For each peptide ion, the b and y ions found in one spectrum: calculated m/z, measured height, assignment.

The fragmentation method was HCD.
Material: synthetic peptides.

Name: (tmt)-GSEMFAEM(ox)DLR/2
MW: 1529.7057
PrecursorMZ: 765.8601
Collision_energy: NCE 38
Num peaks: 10
175.119 20 y1
287.192 5 b1
288.203 100 y2
374.224 4 b2
403.230 2 y3
503.266 15 b3
634.307 18 b4
781.375 15 b5
852.412 12 b6
981.455 11 b7

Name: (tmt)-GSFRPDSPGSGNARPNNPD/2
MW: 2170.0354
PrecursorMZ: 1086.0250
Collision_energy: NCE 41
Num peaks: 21
231.098 24 y2
287.192 14 b1
345.140 8 y3
374.224 15 b2
521.292 12 b3
556.236 11 y5
677.393 17 b4
694.841 14 b12++
712.337 6 y6
730.360 6 b13++
783.374 5 y7
808.411 7 b14++
889.473 100 b6
897.417 6 y8
913.958 4 b16++
954.439 9 y9
976.505 11 b7
1098.492 7 y11
1195.545 16 y12
1282.577 40 y13
1494.657 12 y15

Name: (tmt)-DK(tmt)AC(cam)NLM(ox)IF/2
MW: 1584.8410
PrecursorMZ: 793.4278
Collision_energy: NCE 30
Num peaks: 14
166.086 1 y1
279.170 4 y2
345.197 10 b1
426.206 3 y3
467.265 4 b4++
524.286 28 b5++
580.829 64 b6++
654.346 100 b7++
702.455 1 b2
710.888 34 b8++
773.492 2 b3
1047.566 4 b5
1160.650 4 b6
1241.658 1 y8

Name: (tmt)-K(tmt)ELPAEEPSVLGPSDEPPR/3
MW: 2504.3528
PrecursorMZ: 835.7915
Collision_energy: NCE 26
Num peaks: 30
175.119 3 y1
358.739 11 b2++
369.224 26 y3
399.193 6 y7++
415.281 31 b3++
427.704 2 y8++
498.267 30 y4
499.326 6 b5++
563.847 23 b6++
625.822 28 y12++
628.369 100 b7++
676.895 11 b8++
690.344 2 y13++
716.471 3 b2
720.411 27 b9++
769.945 45 b10++
797.379 23 y7
826.487 68 b11++
829.555 10 b3
838.910 5 y16++
854.400 52 y8
854.998 26 b12++
967.484 25 y9
1004.554 17 b15++
1069.075 13 b16++
1126.687 5 b6
1153.585 6 y11
1250.638 23 y12
1255.730 15 b7
1379.680 4 y13

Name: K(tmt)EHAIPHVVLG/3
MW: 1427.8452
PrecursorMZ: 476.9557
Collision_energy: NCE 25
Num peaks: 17
189.123 15 y2
288.192 5 y3
312.687 21 b3++
348.206 80 b4++
404.748 13 b5++
453.274 7 b6++
471.780 2 y9++
487.308 13 b2
521.803 100 b7++
571.338 31 b8++
620.872 19 b9++
621.372 20 y6
624.367 1 b3
695.404 2 b4
734.456 3 y7
805.493 3 y8
808.488 19 b5

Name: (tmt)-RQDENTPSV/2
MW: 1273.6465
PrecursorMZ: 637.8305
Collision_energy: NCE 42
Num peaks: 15
118.086 6 y1
205.118 52 y2
302.171 100 y3
379.703 59 b4++
386.271 20 b1
403.219 9 y4
436.725 96 b5++
487.249 33 b6++
514.330 6 b2
535.775 15 b7++
579.291 13 b8++
629.357 52 b3
758.399 26 b4
872.442 54 b5
973.490 19 b6

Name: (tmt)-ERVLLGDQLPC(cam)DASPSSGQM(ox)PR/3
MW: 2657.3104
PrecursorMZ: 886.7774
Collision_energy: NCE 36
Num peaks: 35
175.119 5 y1
258.161 2 b2++
272.172 7 y2
359.213 3 b1
364.237 2 b4++
419.207 1 y3
420.779 2 b5++
438.206 4 y8++
449.290 1 b6++
506.803 100 b7++
515.314 10 b2
570.832 89 b8++
604.287 2 y5
614.382 6 b3
627.374 31 b9++
675.901 4 b10++
691.319 4 y6
703.295 4 y13++
755.916 3 b11++
813.430 31 b12++
840.550 2 b5
848.948 6 b13++
875.404 27 y8
892.464 9 b14++
897.572 3 b6
962.436 10 y9
1012.599 38 b7
1033.473 9 y10
1120.563 2 b19++
1140.657 31 b8
1148.500 6 y11
1253.741 26 b9
1308.531 3 y12
1405.583 13 y13
1625.852 3 b12

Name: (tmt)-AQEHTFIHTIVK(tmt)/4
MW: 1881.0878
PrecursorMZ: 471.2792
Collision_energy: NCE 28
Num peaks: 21
301.207 1 b1
348.187 13 b4++
376.276 37 y1
398.547 18 b8+++
398.711 10 b5++
413.771 3 y5++
429.266 5 b2
432.230 26 b9+++
469.924 4 b10+++
472.245 14 b6++
475.344 100 y2
502.947 2 b11+++
528.787 21 b7++
558.308 16 b3
588.428 22 y3
594.371 7 y8++
597.317 18 b8++
647.841 7 b9++
689.476 8 y4
695.367 3 b4
1056.568 5 b7

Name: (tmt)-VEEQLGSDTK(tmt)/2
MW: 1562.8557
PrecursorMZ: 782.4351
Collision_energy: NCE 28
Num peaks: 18
329.239 30 b1
376.276 14 y1
458.281 25 b2
477.323 100 y2
587.324 22 b3
592.350 6 y3
679.382 7 y4
715.382 24 b4
736.404 34 y5
828.466 24 b5
849.488 18 y6
885.488 5 b6
972.520 3 b7
977.547 8 y7
1087.547 36 b8
1106.589 9 y8
1188.595 3 b9
1235.632 12 y9

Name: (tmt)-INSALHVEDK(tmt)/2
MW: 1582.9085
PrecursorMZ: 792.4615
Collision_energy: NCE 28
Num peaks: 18
343.254 32 b1
376.276 100 y1
457.297 12 b2
491.303 31 y2
544.329 11 b3
615.366 31 b4
620.345 36 y3
621.338 12 y9++
719.414 33 y4
728.450 58 b5
856.473 48 y5
865.509 29 b6
964.578 27 b7
969.557 26 y6
1040.594 12 y7
1127.626 15 y8
1208.647 65 b9
1241.669 21 y9

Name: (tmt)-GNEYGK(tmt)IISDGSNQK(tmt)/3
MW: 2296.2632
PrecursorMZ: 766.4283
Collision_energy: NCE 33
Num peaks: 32
287.192 8 b1
376.276 25 y1
401.235 8 b2
504.334 11 y2
530.277 19 b3
554.314 40 b6++
610.856 54 b7++
618.377 8 y3
667.398 46 b8++
693.341 7 b4
705.409 6 y4
710.914 15 b9++
750.362 2 b5
762.431 69 y5
768.427 100 b10++
774.461 3 y10++
796.938 6 b11++
802.972 7 y11++
840.454 5 b12++
877.458 8 y6
884.504 11 y12++
897.475 5 b13++
949.025 2 y13++
961.505 6 b14++
964.490 21 y7
1006.047 3 y14++
1077.574 11 y8
1107.620 2 b6
1190.658 3 y9
1220.704 2 b7
1333.788 1 b8
1535.847 1 b10

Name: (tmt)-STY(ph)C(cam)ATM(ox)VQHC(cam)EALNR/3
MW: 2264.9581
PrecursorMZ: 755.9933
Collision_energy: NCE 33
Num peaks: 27
175.119 39 y1
289.162 15 y2
317.202 9 b1
402.246 8 y3
450.211 98 y7++
473.283 34 y4
514.241 14 y8++
563.775 35 y9++
602.326 34 y5
637.292 22 y10++
661.280 19 b3
687.816 11 y11++
752.812 17 b10++
762.356 97 y6
821.310 18 b4
892.347 30 b5
897.348 10 b12++
899.415 100 y7
932.867 21 b13++
975.389 42 y15++
989.409 9 b14++
993.395 23 b6
1027.474 61 y8
1126.542 27 y9
1140.430 11 b7
1239.499 16 b8
1367.557 11 b9

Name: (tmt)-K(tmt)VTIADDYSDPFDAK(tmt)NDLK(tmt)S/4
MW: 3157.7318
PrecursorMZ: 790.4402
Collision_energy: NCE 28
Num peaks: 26
294.218 2 b1++
343.752 4 b2++
394.276 9 b3++
450.818 11 b4++
486.336 7 b5++
531.640 6 y10+++
543.850 17 b6++
576.392 11 y3
581.863 3 y6++
601.363 26 b7++
617.382 32 y7++
674.895 3 y8++
682.895 10 b8++
726.411 9 b9++
783.924 100 b10++
785.433 9 b15+++
796.956 99 y10++
854.470 4 y11++
861.790 9 b17+++
897.986 10 y12++
963.498 14 b13++
979.517 9 y13++
1037.031 8 y14++
1094.544 3 y15++
1130.063 3 y16++
1201.719 2 b7